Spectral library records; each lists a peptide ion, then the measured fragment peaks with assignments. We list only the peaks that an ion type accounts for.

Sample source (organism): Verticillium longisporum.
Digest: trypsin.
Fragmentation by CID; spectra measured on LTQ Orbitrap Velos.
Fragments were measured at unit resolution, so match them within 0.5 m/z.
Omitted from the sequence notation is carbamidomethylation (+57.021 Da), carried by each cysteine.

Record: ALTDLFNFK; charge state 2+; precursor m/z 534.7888
525.92; 999 = prec-H2O 2+ | 884.50; 212 = y7 | 555.37; 86 = y4 | 514.18; 45 = b5 | 433.80; 35 = y7-H2O 2+ | 408.12; 34 = y3 |
668.36; 26 = y5 | 442.86; 25 = y7 2+ | 286.06; 21 = b3 | 661.26; 20 = b6
Conf.: firm